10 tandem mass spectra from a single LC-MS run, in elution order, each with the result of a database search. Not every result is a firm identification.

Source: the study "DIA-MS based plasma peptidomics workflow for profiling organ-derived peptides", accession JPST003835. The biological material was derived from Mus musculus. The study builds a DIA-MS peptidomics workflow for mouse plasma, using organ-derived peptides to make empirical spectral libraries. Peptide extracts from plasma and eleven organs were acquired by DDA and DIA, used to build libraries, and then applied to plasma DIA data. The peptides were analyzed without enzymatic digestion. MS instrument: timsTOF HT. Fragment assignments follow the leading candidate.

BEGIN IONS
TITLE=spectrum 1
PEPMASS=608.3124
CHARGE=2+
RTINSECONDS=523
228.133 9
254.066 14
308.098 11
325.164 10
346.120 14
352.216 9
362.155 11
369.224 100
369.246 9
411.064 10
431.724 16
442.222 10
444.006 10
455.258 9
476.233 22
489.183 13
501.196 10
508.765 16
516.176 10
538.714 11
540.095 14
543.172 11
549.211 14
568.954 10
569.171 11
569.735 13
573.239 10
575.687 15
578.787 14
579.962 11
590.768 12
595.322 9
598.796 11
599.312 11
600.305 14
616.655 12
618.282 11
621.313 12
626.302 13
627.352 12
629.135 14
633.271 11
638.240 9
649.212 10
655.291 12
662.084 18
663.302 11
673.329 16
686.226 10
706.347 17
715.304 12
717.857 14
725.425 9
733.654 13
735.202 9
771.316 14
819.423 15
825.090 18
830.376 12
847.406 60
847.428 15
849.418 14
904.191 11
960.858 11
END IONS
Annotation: 369.224: y3 +PPR | 595.322: y5 +PE | 325.164: b3 +(-17.03)-QGR | 621.313: b6 +PAQ | 847.406: b8 +PE | 706.347: y6-NH3 | 476.233: b5-NH3 | 830.376: b8-NH3 | 599.312: prec-H2O(2+)
Ranked matches:
#1 (-17.03)-QGRPAQPEPPR (30%)
#2 something unlisted (70%)

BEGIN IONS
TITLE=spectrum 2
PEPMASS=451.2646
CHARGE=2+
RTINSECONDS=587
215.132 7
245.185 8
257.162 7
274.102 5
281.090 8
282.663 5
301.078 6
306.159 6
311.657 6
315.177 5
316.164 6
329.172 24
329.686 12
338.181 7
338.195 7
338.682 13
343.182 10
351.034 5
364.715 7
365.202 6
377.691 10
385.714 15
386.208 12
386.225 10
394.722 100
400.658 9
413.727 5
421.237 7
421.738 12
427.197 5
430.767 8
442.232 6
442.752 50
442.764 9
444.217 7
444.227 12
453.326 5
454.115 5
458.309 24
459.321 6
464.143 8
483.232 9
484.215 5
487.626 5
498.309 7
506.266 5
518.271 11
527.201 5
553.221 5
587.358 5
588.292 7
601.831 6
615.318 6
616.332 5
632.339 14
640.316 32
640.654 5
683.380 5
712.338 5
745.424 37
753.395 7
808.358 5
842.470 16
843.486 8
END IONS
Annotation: 245.185: y2 +LL | 458.309: y4 +GR | 587.358: y5 +E | 745.424: y7 +GT | 315.177: b3 +RGT | 444.217: b4 +E | 329.172: b6(2+) +GR | 385.714: b7(2+) +L | 427.197: b4-NH3 | 483.232: b5-H2O | 484.215: b5-NH3 | 640.316: b6-NH3 | 753.395: b7-NH3 | 442.752: prec-NH3(2+)
Ranked matches:
#1 RGTEGRLL (85%)
#2 something unlisted (15%)
PTMs: none; Chemical formula: C37H68N14O12; Theoretical neutral mass: 900.5141 Da; Cleavages seen: 5 of 7; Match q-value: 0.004

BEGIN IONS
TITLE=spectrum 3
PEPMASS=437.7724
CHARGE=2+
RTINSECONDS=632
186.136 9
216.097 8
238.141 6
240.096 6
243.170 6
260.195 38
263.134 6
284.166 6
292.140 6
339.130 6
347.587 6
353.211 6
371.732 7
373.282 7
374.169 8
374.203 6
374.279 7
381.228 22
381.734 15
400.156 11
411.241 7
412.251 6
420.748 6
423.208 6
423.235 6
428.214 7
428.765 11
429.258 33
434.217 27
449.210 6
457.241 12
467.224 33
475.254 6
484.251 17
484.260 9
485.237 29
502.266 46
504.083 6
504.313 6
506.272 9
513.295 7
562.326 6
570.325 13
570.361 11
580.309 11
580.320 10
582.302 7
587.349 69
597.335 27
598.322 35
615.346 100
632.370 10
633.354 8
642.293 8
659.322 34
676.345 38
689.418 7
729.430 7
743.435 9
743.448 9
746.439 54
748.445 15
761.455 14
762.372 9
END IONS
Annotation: 260.195: y2 +KL | 373.282: y3 +I | 689.418: y6 +TSQ | 746.439: y7 +G | 374.203: b4 | 502.266: b5 +Q | 615.346: b6 +I | 743.435: b7 +K | 243.170: y2-NH3 | 570.361: y5-H2O | 484.251: b5-H2O | 485.237: b5-NH3 | 597.335: b6-H2O | 598.322: b6-NH3 | 587.349: a6 | 428.765: prec-H2O(2+) | 429.258: prec-NH3(2+) | 216.097: internal SQ | 374.169: internal GTSQ
Ranked matches:
#1 KGTSQIKL (70%)
#2 KGTQSLKI (25%)
More than one peptide fits the precursor and some of the fragments.

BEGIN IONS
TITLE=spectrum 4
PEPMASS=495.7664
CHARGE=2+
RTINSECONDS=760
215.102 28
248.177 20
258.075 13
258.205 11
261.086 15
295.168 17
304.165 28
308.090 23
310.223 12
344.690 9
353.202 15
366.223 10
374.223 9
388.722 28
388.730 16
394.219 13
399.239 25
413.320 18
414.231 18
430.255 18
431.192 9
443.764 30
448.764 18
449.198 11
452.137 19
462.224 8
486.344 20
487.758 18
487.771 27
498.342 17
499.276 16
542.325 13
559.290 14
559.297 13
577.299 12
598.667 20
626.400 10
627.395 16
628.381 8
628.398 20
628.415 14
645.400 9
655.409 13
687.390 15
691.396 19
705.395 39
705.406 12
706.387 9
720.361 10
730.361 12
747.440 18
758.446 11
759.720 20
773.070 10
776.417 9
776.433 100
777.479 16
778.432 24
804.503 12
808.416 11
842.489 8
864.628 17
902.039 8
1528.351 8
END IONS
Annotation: 449.198: y4 | 577.299: y5 +K | 705.395: y6 +K | 353.202: y6(2+) | 776.433: y7 +A | 388.722: y7(2+) | 215.102: b2 +DV | 414.231: b4 +AK | 542.325: b5 +K | 655.409: b6 +L | 261.086: y2-H2O | 431.192: y4-H2O | 559.290: y5-H2O | 687.390: y6-H2O | 344.690: y6-NH3(2+)
Ranked matches:
#1 DVAKKLGEM (90%)
PTMs: none; Chemical formula: C42H75N11O14S; Theoretical neutral mass: 989.5216 Da; Cleavages seen: 5 of 8; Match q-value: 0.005

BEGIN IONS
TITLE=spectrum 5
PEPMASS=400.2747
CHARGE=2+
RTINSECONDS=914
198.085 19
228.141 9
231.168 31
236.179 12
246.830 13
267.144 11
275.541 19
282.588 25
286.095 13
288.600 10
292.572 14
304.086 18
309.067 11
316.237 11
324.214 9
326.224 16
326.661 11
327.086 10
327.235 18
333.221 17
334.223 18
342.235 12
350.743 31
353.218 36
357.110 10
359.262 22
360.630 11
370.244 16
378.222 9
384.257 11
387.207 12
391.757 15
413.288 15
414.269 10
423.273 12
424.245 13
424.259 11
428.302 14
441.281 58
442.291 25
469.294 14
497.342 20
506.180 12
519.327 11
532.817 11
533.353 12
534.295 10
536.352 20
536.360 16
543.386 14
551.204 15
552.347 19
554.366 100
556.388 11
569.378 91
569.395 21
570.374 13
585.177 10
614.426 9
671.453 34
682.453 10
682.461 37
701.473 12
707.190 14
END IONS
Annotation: 231.168: y2 +LV | 359.262: y3 +K | 543.386: y5 +LA | 614.426: y6 +A | 671.453: y7 +G | 370.244: b4 | 441.281: b5 +A | 569.378: b6 +K | 682.461: b7 +L | 342.235: y3-NH3 | 353.218: b4-NH3 | 423.273: b5-H2O | 424.259: b5-NH3 | 552.347: b6-NH3 | 333.221: b7-NH3(2+) | 413.288: a5 | 391.757: prec-NH3(2+) | 384.257: internal ALAK
Ranked matches:
#1 KGALAKLV (98%)
PTMs: none; Chemical formula: C37H70N10O9; Theoretical neutral mass: 798.5327 Da; Cleavages seen: 7 of 7; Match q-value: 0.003

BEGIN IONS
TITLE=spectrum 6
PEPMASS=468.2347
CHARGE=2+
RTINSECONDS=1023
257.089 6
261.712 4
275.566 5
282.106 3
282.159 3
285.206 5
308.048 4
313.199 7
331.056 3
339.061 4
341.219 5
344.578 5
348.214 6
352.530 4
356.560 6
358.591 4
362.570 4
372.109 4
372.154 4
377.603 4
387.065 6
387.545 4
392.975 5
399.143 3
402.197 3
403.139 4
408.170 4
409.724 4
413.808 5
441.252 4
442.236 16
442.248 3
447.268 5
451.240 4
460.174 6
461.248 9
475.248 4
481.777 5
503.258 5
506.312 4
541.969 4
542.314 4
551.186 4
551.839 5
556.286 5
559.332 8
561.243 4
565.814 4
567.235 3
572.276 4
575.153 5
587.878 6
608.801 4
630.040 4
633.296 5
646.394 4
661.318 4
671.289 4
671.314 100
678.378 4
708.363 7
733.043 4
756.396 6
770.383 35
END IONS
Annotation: 313.199: b3 +RGV | 556.286: b5 +EN | 671.314: b6 +D | 770.383: b7 +V | 285.206: a3
Ranked matches:
#1 RGVENDVF (85%)
#2 something unlisted (15%)
PTMs: none; Chemical formula: C40H62N12O14; Theoretical neutral mass: 934.4508 Da; Cleavages seen: 4 of 7; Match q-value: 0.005

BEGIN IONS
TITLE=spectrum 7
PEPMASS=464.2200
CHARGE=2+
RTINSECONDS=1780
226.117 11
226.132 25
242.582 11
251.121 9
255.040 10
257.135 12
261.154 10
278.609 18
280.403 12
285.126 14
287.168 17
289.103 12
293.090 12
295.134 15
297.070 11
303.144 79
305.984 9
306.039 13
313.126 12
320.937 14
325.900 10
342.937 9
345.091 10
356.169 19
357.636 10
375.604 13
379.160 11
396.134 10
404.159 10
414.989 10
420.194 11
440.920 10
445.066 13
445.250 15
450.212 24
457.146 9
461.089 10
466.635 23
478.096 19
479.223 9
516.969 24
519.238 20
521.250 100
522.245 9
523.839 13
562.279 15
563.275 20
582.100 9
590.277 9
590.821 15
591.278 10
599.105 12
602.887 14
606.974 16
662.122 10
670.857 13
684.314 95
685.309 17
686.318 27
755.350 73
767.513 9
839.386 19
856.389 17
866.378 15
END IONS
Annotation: 303.144: y2 +HF | 450.212: y3 +F | 521.250: y4 +A | 684.314: y5 +Y | 755.350: y6 +A | 856.389: y7 +T | 226.117: b3-H2O | 356.169: internal AFH
Ranked matches:
#1 ATAYAFHF (99%)
PTMs: none; Chemical formula: C46H58N10O11; Theoretical neutral mass: 926.4287 Da; Cleavages seen: 6 of 7; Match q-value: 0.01

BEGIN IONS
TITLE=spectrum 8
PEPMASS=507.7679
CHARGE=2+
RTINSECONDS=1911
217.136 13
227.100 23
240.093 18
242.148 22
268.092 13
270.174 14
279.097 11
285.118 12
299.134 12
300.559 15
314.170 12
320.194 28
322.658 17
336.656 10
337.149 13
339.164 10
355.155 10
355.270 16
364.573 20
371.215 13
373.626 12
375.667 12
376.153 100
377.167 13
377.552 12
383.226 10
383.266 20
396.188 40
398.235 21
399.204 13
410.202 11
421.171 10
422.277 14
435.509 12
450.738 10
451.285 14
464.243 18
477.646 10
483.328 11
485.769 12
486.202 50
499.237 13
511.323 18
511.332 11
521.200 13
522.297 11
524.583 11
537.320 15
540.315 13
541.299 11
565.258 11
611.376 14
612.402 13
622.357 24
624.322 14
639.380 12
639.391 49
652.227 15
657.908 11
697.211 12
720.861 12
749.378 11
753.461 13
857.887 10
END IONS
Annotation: 279.097: y2 +EM | 376.153: y3 +P | 383.266: b4 | 511.323: b5 +Q | 639.380: b6 +Q | 486.202: y4-H2O | 622.357: b6-NH3 | 355.270: a4 | 483.328: a5
Ranked matches:
#1 VGLLQQPEM (80%)
#2 something unlisted (20%)

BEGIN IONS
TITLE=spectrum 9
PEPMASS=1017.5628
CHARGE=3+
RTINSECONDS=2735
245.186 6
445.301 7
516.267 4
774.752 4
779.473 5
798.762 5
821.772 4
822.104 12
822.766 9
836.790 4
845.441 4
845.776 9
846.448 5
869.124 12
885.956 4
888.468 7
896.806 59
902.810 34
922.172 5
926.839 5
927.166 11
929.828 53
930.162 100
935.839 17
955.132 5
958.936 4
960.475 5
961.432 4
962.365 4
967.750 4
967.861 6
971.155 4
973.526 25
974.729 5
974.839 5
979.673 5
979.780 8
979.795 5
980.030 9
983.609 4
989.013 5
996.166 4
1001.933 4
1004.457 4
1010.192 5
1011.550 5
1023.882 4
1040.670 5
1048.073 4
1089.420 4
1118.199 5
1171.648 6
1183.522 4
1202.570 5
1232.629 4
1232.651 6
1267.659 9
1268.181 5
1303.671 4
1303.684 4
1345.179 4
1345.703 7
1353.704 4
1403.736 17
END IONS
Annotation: no assignments
Ranked matches: unassigned

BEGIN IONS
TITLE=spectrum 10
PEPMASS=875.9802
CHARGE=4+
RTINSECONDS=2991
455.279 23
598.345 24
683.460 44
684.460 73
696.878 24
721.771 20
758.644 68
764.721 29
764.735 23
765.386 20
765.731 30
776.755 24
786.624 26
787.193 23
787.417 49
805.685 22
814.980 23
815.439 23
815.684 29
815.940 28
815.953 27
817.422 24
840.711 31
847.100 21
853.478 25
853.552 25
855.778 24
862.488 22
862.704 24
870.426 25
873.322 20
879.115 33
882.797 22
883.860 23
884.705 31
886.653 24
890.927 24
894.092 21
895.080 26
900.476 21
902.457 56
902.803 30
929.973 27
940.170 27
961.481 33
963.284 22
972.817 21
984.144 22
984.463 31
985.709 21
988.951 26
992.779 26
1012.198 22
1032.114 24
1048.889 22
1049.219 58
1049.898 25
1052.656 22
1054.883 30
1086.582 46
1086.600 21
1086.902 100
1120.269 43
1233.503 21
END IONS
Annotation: no assignments
Ranked matches: unassigned